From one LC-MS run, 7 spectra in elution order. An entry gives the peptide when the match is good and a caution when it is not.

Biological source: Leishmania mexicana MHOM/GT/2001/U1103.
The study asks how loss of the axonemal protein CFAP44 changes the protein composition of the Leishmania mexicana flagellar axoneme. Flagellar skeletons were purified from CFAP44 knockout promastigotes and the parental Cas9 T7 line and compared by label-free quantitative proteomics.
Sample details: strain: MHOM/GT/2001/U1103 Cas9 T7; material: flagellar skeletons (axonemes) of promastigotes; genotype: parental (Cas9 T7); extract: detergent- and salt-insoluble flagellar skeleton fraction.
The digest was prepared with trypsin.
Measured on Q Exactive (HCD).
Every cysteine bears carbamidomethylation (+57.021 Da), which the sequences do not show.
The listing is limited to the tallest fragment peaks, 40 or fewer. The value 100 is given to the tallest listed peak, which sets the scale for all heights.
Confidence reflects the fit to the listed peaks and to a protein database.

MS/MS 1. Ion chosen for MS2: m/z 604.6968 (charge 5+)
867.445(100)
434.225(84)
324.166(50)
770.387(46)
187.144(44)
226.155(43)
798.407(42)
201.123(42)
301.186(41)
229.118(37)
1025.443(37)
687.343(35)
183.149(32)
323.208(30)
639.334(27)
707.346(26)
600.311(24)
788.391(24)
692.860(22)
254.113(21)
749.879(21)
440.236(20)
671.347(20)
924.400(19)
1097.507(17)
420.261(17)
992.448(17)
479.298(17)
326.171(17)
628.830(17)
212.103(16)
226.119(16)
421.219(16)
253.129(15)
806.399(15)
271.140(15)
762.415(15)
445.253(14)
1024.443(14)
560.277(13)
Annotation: 440.236 is y3 +HQR; 639.334 is y5 +AQ; 600.311 is y9²⁺; 1024.443 is y16²⁺; 271.140 is b3 +QAA; 992.448 is y16-CH4SO²⁺; 253.129 is b3-H2O; 254.113 is b3-NH3; 324.166 is b4-H2O; 421.219 is b5-H2O
Matches:
#1 QAAAPPPKPLDEEAEM[+15.9949]QRQFEAQHQR selected as M+1 - 60%

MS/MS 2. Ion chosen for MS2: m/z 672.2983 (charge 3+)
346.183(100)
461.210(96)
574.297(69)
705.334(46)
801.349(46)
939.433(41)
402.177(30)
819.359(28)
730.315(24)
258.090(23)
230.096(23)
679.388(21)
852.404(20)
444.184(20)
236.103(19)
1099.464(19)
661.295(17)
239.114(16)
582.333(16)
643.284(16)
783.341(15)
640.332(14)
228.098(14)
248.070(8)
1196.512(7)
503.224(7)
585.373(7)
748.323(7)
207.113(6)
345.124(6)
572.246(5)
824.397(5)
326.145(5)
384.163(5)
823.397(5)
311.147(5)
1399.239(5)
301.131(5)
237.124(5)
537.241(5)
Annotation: 346.183 is y3 +GNR; 461.210 is y4 +N[+0.9840]; 574.297 is y5 +L; 705.334 is y6 +M; 852.404 is y7 +F; 939.433 is y8 +S; 1099.464 is y9 +C; 1196.512 is y10 +P; 402.177 is b3 +TYH; 503.224 is b4 +T; 661.295 is b6 +SA; 748.323 is b7 +S; 819.359 is b8 +A; 444.184 is y4-NH3; 384.163 is b3-H2O; 572.246 is b5-H2O; 643.284 is b6-H2O; 730.315 is b7-H2O; 801.349 is b8-H2O; 237.124 is a2; 230.096 is internal PC-CO; 239.114 is internal HT; 248.070 is internal CS; 258.090 is internal PC; 301.131 is internal YH; 326.145 is internal HTS; 345.124 is internal PCS
Matches:
#1 TYHTSASAPCSFMLN[+0.9840]GNR - 98%
Share of listed intensity explained: 83%
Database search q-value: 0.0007
Order not shown by the fragments: T1-H3, S5-A6, G16-R18

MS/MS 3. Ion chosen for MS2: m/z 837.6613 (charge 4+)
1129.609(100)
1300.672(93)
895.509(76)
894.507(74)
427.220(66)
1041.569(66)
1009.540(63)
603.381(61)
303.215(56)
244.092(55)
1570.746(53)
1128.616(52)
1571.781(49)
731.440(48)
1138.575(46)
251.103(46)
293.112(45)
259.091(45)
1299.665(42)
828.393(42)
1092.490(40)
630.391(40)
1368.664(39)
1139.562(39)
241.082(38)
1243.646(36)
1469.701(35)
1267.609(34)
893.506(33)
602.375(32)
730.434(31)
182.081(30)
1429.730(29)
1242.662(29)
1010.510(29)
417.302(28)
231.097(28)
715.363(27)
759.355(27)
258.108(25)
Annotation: 630.391 is y5; 1009.540 is y8 +SYE; 1138.575 is y9 +E; 1267.609 is y10 +E; 1368.664 is y11 +T; 1469.701 is y12 +T; 1570.746 is y13 +T; 1092.490 is b11-NH3; 759.355 is b15-H2O²⁺; 258.108 is internal DAA; 427.220 is internal PTLD
Matches:
#1 QATWNATHAGAPTLDAAVTTTEESYEVRVEK selected as M+1 - 55%

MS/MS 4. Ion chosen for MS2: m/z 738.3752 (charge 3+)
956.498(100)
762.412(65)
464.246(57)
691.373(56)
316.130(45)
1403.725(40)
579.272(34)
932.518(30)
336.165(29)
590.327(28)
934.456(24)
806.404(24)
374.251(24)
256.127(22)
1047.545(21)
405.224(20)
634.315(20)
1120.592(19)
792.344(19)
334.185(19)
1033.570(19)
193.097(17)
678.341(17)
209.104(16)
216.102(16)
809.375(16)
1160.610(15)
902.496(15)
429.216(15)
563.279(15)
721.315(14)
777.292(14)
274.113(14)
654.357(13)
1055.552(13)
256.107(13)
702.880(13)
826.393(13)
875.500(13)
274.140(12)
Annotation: 374.251 is y3 +ARK; 590.327 is y5 +SE; 691.373 is y6 +T; 762.412 is y7 +A; 875.500 is y8 +L; 932.518 is y9 +G; 1033.570 is y10 +T; 1120.592 is y11 +S; 1403.725 is y13 +PW; 806.404 is y15²⁺ +HA; 274.113 is b2 +WS; 809.375 is b7; 256.107 is b2-H2O; 316.130 is internal SMP; 334.185 is internal PVH; 405.224 is internal PVHA
Matches:
#1 WSMPVHAPWSTGLATSEARK selected as M+1 - 99%
Share of listed intensity explained: 45%
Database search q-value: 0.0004
Order not shown by the fragments: W1-S2, M3-V5, H6-A7, P8-W9, S16-E17, A18-K20

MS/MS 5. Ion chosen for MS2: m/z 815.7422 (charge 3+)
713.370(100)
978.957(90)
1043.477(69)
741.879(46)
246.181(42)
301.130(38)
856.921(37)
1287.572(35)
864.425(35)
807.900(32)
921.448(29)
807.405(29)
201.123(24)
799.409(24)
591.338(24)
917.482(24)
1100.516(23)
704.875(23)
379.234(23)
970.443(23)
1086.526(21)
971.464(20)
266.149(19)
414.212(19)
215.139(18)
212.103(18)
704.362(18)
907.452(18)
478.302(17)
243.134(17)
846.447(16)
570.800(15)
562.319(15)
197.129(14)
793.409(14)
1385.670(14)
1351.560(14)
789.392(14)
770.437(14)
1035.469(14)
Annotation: 246.181 is y2 +VK; 570.800 is b9²⁺; 713.370 is b12²⁺ +GLD; 741.879 is b13²⁺ +G; 807.405 is b14²⁺ +M; 864.425 is b15²⁺ +N; 921.448 is b16²⁺ +N; 978.957 is b17²⁺ +D; 1043.477 is b18²⁺ +E; 1287.572 is y12-NH3; 704.362 is b12-H2O²⁺; 970.443 is b17-NH3²⁺; 215.139 is internal LE-CO; 243.134 is internal LE; 807.900 is b14²⁺ 13C
Matches:
#1 EDDRLIRLEGLDGMNNDELVK selected as M+1 - 90%
Share of listed intensity explained: 54%
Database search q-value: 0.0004
Order not shown by the fragments: E1-E9, G10-D12, V20-K21

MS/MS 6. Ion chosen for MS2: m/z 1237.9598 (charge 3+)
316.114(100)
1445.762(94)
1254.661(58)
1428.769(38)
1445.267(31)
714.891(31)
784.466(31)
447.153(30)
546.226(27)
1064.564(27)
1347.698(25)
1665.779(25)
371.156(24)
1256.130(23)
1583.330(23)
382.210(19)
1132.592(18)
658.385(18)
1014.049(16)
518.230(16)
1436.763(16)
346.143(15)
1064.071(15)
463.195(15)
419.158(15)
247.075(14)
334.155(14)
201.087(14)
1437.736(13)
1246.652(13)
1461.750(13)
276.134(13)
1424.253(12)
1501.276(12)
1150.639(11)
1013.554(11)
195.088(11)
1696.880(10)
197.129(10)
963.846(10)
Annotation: 784.466 is y8; 1428.769 is y13; 714.891 is y13²⁺; 1013.554 is y20²⁺; 1064.071 is y21²⁺ +T; 1132.592 is y22²⁺ +H; 1254.661 is y24²⁺ +PF; 1347.698 is y26²⁺ +GQ[+0.9840]; 1445.762 is y28²⁺ +PV; 1583.330 is y30²⁺ +FQ; 201.087 is b2 +AE; 316.114 is b3 +D; 447.153 is b4 +M; 546.226 is b5 +V; 1696.880 is y16-NH3; 1436.763 is y28-H2O²⁺; 1501.276 is y29-NH3²⁺; 419.158 is a4; 518.230 is a5; 197.129 is internal PV; 247.075 is internal DM; 276.134 is internal FQ; 346.143 is internal DMV; 382.210 is internal QPVG; 1014.049 is y20²⁺ 13C; 1064.564 is y21²⁺ 13C
Matches:
#1 AEDMVFQPVGQ[+0.9840]PFHTGGVVAVDTCVQRPLVATAGR selected as M+1 - 65%
#2 AEDMVFQPVGQPFHTGGVVAVDTCVQRPLVATAGR selected as M+2 - 20%
A deamidated peptide is hard to tell from a heavier isotope of the unmodified one.

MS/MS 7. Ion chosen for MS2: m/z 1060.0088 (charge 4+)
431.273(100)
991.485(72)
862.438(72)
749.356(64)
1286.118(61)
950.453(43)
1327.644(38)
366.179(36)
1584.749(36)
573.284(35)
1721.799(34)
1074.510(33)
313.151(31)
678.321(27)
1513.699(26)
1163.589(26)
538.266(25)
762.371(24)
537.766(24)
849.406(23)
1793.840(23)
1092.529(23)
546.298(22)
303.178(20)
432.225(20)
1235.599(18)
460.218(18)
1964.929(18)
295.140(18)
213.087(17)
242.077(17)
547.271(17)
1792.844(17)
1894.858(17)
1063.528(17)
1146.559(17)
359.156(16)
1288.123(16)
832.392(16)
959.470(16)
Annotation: 431.273 is y3 +QRK; 546.298 is y4 +D; 762.371 is y6 +TD; 849.406 is y7 +S; 950.453 is y8 +T; 1063.528 is y9 +L; 1327.644 is y11 +TY; 1513.699 is y13 +AD; 1584.749 is y14 +A; 1721.799 is y15 +H; 1792.844 is y16 +A; 1964.929 is y18 +AT; 1286.118 is y23²⁺; 366.179 is b3 +DIH; 678.321 is b6 +PSQ; 749.356 is b7 +A; 862.438 is b8 +L; 991.485 is b9 +E; 1092.529 is b10 +T; 832.392 is b17²⁺; 1074.510 is b10-H2O; 537.766 is b10-H2O²⁺; 1146.559 is b11-NH3; 573.284 is b11-H2O²⁺; 295.140 is internal PSQ-H2O; 313.151 is internal PSQ; 359.156 is internal TAAD; 460.218 is internal PTNF; 538.266 is b10-H2O²⁺ 13C; 1793.840 is y16 13C
Matches:
#1 DIHPSQALETAADGSAVPTNFFATAHAADTYLTSTDDQRK selected as M+3 - 98%
Share of listed intensity explained: 84%
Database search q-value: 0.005
Order not shown by the fragments: D1-H3, P4-Q6, A11-V17, P18-F22, A23-T24, A28-D29, T30-Y31, T35-D36, Q38-K40